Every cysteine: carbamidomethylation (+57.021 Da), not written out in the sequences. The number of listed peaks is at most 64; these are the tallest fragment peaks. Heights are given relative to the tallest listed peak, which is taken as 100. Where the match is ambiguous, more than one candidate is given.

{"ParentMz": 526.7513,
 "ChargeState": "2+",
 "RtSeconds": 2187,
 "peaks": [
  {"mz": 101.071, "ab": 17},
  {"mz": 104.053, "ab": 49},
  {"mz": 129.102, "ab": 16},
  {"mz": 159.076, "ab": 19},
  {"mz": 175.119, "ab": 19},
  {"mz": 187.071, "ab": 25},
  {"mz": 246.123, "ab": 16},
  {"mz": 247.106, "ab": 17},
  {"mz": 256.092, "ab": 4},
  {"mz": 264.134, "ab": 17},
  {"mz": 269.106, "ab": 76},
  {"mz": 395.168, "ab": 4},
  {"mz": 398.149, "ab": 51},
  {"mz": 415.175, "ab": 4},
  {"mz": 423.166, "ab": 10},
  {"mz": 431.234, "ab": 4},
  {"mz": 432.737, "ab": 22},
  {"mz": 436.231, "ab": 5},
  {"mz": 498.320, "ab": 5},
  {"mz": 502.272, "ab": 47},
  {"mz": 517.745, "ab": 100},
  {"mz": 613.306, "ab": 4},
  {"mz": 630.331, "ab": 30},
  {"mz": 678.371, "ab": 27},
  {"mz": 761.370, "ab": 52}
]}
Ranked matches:
1. QYMQAQQR (0.99)
PTMs: none
Chemical formula: C43H69N15O14S
Precursor error: +1.1 ppm
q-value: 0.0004
Protein match: 3-oxoacyl-ACP synthase (PP_4529, Q88ED6)
Protein positions: 75-82
Protein's organism: Pseudomonas putida
Residues the ladder does not order: Q1-Y2
Fragment annotation:
* 101.07 = a1
* 104.05 = imm(M)
* 175.12 = y1
* 264.13 = a2
* 423.17 = b3
* 431.23 = y3
* 502.27 = y4
* 517.75 = precursor-H2O²⁺
* 613.31 = y5-NH3
* 630.33 = y5
* 761.37 = y6

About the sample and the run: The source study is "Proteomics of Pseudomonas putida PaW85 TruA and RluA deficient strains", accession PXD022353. The sample analysed here came from Pseudomonas putida KT2440. Sample conditions: strain: PaW85 (KT2440 isogenic); material: whole cells; genotype: truA deletion; medium: M9 glucose + casamino acids; time: mid-log phase. The protease used was trypsin. Spectra from LTQ Orbitrap XL.